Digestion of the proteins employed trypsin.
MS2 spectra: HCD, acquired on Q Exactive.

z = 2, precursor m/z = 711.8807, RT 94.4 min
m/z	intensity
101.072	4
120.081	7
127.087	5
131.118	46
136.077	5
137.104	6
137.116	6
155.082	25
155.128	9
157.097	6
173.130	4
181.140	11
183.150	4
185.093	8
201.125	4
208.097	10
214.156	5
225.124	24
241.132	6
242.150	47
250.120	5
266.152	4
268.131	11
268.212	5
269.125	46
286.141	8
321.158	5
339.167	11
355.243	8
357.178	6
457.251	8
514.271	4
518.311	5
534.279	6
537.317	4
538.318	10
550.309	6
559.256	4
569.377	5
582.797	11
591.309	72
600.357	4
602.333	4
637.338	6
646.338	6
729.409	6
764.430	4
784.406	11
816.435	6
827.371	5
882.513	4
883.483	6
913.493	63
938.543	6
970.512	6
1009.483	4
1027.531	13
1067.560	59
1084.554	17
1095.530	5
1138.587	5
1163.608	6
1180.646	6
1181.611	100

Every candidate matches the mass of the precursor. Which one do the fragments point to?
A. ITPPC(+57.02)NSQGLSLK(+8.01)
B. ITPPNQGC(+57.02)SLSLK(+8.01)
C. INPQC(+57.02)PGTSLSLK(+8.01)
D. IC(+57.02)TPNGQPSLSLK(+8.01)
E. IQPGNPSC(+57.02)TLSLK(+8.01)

E, that is, IQPGNPSC(+57.02)TLSLK(+8.01). Matched ions (b and y): 3 for A, 3 for B, 4 for C, 3 for D and 14 for E.

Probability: 99%
Peak identities: 155.13 -> y1 | 268.21 -> y2 | 355.24 -> y3 | 569.38 -> y5 | 729.41 -> y6 | 816.44 -> y7 | 913.49 -> y8 | 457.25 -> y8^2+ | 1027.53 -> y9 | 514.27 -> y9^2+ | 1084.55 -> y10 | 1181.61 -> y11 | 591.31 -> y11^2+ | 242.15 -> b2 | 137.12 -> y1-18 | 1163.61 -> y11-18 | 582.80 -> y11-17^2+ | 646.34 -> y12-18^2+ | 225.12 -> b2-17 | 214.16 -> a2 | 127.09 -> int(PG-28) | 155.08 -> int(PG) | 157.10 -> int(PS-28) | 173.13 -> int(LS-28) | 185.09 -> int(PS) | 201.13 -> int(LS) | 269.13 -> int(PGN) | 559.26 -> int(PSC(+57.02)TL) | 101.07 -> immonium Q